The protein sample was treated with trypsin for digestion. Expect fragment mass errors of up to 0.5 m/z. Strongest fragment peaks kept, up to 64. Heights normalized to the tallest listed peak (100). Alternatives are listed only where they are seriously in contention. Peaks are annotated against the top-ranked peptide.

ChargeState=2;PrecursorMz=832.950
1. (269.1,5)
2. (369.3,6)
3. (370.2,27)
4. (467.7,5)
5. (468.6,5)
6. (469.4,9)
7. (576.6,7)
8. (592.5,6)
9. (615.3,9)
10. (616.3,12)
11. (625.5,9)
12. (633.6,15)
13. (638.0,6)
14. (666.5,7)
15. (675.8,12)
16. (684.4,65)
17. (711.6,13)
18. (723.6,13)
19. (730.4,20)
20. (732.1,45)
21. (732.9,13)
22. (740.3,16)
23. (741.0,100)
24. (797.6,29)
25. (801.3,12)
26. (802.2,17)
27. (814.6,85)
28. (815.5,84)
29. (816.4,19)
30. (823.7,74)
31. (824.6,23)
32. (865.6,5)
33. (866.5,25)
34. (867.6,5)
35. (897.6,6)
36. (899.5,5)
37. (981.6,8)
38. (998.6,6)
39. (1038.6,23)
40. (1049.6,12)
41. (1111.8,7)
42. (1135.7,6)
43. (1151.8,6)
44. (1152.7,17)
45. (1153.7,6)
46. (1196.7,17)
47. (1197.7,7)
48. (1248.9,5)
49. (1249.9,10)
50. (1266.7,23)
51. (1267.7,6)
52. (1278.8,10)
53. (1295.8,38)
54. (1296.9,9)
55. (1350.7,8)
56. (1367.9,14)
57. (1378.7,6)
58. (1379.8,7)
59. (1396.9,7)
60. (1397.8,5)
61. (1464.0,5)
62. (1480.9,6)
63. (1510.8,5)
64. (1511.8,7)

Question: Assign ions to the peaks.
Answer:
m/z 269.1: y2 +NK(+8.01)
m/z 370.2: y3 +T
m/z 469.4: y4 +V
m/z 616.3: y5 +F
m/z 730.4: y6 +N
m/z 866.5: y7 +K(+8.01)
m/z 981.6: y8 +D
m/z 1038.6: y9 +G
m/z 1152.7: y10 +N
m/z 1266.7: y11 +N
m/z 1367.9: y12 +T
m/z 1480.9: y13 +L
m/z 741.0: y13 2+
m/z 797.6: y14 2+ +I
m/z 684.4: b7
m/z 1049.6: b10 +DK(+8.01)N
m/z 1196.7: b11 +F
m/z 1295.8: b12 +V
m/z 1396.9: b13 +T
m/z 1510.8: b14 +N
m/z 1135.7: y10-NH3
m/z 1350.7: y12-NH3
m/z 732.1: y13-H2O 2+
m/z 666.5: b7-H2O
m/z 1278.8: b12-NH3
m/z 1378.7: b13-H2O
m/z 1379.8: b13-NH3
m/z 823.7: p-H2O 2+
m/z 867.6: y7 isotope
m/z 1153.7: y10 isotope
m/z 1197.7: b11 isotope
m/z 1267.7: y11 isotope
m/z 1296.9: b12 isotope
m/z 1397.8: b13 isotope

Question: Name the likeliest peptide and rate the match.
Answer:
* AILTNNGDK(+8.01)NFVTNK(+8.01): 99%

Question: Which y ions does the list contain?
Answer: y2, y3, y4, y5, y6, y7, y8, y9, y10, y11, y12, y13 and y14.